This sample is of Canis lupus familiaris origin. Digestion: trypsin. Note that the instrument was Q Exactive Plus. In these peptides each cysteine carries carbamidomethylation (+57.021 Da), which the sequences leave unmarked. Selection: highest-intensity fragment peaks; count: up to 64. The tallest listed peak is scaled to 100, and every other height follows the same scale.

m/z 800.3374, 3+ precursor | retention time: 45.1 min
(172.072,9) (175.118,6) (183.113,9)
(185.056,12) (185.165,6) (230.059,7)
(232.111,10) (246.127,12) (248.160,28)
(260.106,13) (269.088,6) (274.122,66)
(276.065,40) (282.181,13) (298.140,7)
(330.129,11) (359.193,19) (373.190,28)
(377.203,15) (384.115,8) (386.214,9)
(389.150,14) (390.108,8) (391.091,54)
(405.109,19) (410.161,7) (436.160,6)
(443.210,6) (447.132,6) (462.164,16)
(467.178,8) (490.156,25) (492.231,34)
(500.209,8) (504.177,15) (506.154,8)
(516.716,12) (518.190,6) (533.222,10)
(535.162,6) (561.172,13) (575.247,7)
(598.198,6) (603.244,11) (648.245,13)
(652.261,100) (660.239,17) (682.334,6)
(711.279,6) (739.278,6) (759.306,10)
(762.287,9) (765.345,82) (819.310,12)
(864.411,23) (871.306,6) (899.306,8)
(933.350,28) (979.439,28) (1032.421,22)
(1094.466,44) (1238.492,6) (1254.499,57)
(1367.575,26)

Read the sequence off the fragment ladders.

Given a precursor m/z of 800.3374 and a charge of 3+, the neutral mass equals 2397.990 Da.

Here is the y series, read from the C-terminus and starting from water plus a proton (19.018):
y2 248.160: +229.142 = perhaps K + T (order unknown)
y3 377.203: +129.043 = E
y4 492.231: +115.028 = D
y5 652.261: +160.030 = C(+57.02)
y6 765.345: +113.084 = L/I
y7 864.411: +99.066 = V
y8 979.439: +115.028 = D
y9 1094.466: +115.027 = D
y10 1254.499: +160.033 = C(+57.02)
y11 1367.575: +113.076 = L/I
MH+ minus the last y ion: 1031.42 = residues left unassigned

b series, read from the N-terminus, beginning at a proton (1.007):
b2 274.122: +273.115 = perhaps C(+57.02) + L/I, or S + W (order unknown)
b3 373.190: +99.068 = V
b4 533.222: +160.032 = C(+57.02)
b5 648.245: +115.023 = D
b6 762.287: +114.042 = N
b7 819.310: +57.023 = G
b8 933.350: +114.040 = N
b9 1032.421: +99.071 = V

These steps get as far as [273.115 Da]VCDNGNVLCDDVLCDE[229.142 Da], leaving the gaps open. L = Leu or Ile.

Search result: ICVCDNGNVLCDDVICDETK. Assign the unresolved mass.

Gap 273.115 -> IC[Carbamidomethyl] (273.115)
Gap 229.142 -> TK (229.143)
The whole peptide comes to 2397.991 Da, against 2397.990 measured.

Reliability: very high
Assignments: 248.16 y2 +TK, 377.20 y3 +E, 492.23 y4 +D, 652.26 y5 +C, 765.35 y6 +I, 864.41 y7 +V, 979.44 y8 +D, 1094.47 y9 +D, 1254.50 y10 +C, 1367.58 y11 +L, 274.12 b2 +IC, 373.19 b3 +V, 533.22 b4 +C, 648.25 b5 +D, 762.29 b6 +N, 819.31 b7 +G, 933.35 b8 +N, 1032.42 b9 +V, 359.19 y3-H2O, 246.13 a2, 172.07 int NG, 232.11 int CV-CO, 260.11 int CV, 276.07 int CD, 330.13 int DDV, 389.15 int LCD, 390.11 int CDN, 391.09 int CDD, 405.11 int CDE, 443.21 int DDVI, 447.13 int CDNG, 504.18 int LCDD, 506.15 int CDET, 518.19 int ICDE, 535.16 int CVCD